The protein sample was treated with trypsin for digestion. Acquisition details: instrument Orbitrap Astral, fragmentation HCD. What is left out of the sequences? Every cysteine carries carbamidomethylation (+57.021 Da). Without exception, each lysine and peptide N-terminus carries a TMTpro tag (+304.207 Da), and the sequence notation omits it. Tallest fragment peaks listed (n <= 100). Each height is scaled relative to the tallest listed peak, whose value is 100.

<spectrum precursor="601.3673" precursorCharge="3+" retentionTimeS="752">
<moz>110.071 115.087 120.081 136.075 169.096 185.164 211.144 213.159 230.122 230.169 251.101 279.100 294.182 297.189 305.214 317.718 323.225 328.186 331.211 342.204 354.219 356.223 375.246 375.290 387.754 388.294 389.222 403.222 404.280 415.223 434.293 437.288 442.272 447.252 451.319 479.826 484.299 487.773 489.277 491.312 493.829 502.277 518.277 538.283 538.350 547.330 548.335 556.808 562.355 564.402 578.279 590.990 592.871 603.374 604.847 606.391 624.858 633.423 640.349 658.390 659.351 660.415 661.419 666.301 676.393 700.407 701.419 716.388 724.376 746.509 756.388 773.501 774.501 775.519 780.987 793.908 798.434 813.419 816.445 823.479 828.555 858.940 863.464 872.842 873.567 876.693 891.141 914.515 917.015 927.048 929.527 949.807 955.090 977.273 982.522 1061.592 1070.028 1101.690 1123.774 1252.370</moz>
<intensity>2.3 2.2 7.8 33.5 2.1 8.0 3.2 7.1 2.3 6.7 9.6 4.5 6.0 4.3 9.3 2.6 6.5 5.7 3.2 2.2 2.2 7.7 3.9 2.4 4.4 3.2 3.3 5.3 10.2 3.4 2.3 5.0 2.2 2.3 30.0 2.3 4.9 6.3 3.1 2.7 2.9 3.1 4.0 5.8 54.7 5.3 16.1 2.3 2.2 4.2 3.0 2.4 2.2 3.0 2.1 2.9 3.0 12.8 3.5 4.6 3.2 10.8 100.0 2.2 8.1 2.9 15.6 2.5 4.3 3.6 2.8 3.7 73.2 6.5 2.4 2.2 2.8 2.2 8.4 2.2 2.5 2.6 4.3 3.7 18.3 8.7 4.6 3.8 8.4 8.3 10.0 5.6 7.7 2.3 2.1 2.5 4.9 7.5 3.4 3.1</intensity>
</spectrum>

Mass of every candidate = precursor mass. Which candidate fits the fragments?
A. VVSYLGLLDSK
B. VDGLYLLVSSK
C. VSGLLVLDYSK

C
A count of matched b and y ions gives 3 for A, 3 for B and 12 for C.

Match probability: 99%
Peak labels:
Imm-Y: 136.075
int LV-CO: 185.164
int LV: 213.159
int YS: 251.101
tag ion: 305.214
int VLD: 328.186
y3-H2O^2: 342.204
b1: 404.280
y1-NH3: 434.293
y1: 451.319
b2: 491.312
y2: 538.350
b3: 548.335
a4: 633.423
b4: 661.419
y3: 701.419
a5: 746.509
b5: 774.501
y4-H2O: 798.434
y4: 816.445
b6: 873.567
y5: 929.527
b8: 1101.690